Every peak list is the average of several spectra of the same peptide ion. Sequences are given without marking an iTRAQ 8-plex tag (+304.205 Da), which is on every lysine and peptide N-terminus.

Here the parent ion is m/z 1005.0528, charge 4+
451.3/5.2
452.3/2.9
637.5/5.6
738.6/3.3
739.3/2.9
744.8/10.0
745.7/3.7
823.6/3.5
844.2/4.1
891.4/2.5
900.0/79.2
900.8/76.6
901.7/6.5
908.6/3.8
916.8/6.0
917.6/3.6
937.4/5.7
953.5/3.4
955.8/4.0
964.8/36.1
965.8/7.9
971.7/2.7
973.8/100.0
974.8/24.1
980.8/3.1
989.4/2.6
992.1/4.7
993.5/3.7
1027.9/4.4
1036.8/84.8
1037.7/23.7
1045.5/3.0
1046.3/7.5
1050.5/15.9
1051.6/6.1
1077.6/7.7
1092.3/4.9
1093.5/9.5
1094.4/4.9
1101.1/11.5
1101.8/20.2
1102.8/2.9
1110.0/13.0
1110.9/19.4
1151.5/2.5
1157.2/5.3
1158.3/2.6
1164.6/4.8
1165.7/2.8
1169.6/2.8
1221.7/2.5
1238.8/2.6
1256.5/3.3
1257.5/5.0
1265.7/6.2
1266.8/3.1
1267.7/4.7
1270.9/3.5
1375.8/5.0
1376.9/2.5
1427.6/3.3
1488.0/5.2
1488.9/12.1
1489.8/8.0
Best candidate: FSNGLNLPDIISEQIGSEPTLPILSPELTGEK (99%)
Mods: only the fixed ones
Theoretical neutral mass: 4016.1819 Da
Taxon: Arabidopsis thaliana
Interpreted peaks:
451.3/5.2 [y1]
452.3/2.9 [none]
637.5/5.6 [y3]
738.6/3.3 [y4]
739.3/2.9 [none]
744.8/10.0 [y11^2+ or b11^2+]
745.7/3.7 [none]
823.6/3.5 [b5]
844.2/4.1 [none]
891.4/2.5 [none]
900.0/79.2 [y14^2+]
900.8/76.6 [none]
901.7/6.5 [none]
908.6/3.8 [none]
916.8/6.0 [none]
917.6/3.6 [none]
937.4/5.7 [b6]
953.5/3.4 [none]
955.8/4.0 [none]
964.8/36.1 [y15^2+]
965.8/7.9 [none]
971.7/2.7 [none]
973.8/100.0 [b15^2+]
974.8/24.1 [none]
980.8/3.1 [none]
989.4/2.6 [none]
992.1/4.7 [none]
993.5/3.7 [none]
1027.9/4.4 [none]
1036.8/84.8 [y17^2+]
1037.7/23.7 [none]
1045.5/3.0 [none]
1046.3/7.5 [none]
1050.5/15.9 [b7]
1051.6/6.1 [b7 13C]
1077.6/7.7 [y7]
1092.3/4.9 [none]
1093.5/9.5 [y18^2+]
1094.4/4.9 [none]
1101.1/11.5 [b18-18^2+]
1101.8/20.2 [none]
1102.8/2.9 [none]
1110.0/13.0 [b18^2+]
1110.9/19.4 [none]
1151.5/2.5 [none]
1157.2/5.3 [y19^2+]
1158.3/2.6 [none]
1164.6/4.8 [y8]
1165.7/2.8 [y8 13C]
1169.6/2.8 [none]
1221.7/2.5 [y20^2+]
1238.8/2.6 [none]
1256.5/3.3 [none]
1257.5/5.0 [none]
1265.7/6.2 [none]
1266.8/3.1 [none]
1267.7/4.7 [none]
1270.9/3.5 [none]
1375.8/5.0 [b10]
1376.9/2.5 [b10 13C]
1427.6/3.3 [none]
1488.0/5.2 [y11]
1488.9/12.1 [b11]
1489.8/8.0 [b11 13C]

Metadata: Organism(s): Arabidopsis thaliana. Peptide fragmentation: CID. Low-resolution MS/MS; allow 0.5 m/z on fragment masses.